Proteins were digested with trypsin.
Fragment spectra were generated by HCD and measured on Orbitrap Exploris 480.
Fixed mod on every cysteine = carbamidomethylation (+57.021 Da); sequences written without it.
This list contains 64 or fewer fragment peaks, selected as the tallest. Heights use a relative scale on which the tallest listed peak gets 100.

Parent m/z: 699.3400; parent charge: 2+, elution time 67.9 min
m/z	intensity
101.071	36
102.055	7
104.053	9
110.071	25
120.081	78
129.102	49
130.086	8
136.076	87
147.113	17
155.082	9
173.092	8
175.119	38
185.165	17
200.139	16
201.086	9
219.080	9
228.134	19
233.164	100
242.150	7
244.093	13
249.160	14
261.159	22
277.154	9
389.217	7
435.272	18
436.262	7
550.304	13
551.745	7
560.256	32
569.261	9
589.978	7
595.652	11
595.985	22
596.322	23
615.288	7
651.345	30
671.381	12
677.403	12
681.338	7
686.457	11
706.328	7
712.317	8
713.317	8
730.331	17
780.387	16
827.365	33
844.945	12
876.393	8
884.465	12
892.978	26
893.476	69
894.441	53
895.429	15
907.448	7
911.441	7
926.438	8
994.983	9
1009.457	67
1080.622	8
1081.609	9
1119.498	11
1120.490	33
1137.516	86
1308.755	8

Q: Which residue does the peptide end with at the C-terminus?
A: R, that is, arginine.

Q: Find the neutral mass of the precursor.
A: Mass (neutral) 1396.665 Da, computed as (m/z − 1.00728) × 2.

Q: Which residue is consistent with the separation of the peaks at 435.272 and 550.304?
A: Gap 115.032: aspartate (D), residue mass 115.027.

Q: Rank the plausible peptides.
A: FIQDNETDFIR (confidence 0.99)

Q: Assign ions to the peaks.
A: 101.071 [immonium Q], 102.055 [immonium E], 120.081 [immonium F], 175.119 [y1], 233.164 [a2], 242.150 [internal IQ], 244.093 [internal QD], 261.159 [b2], 389.217 [b3], 435.272 [y3], 550.304 [y4], 560.256 [y9-H2O 2+], 569.261 [y9 2+], 651.345 [y5], 780.387 [y6], 1009.457 [y8], 1119.498 [y9-H2O], 1120.490 [y9-NH3], 1137.516 [y9]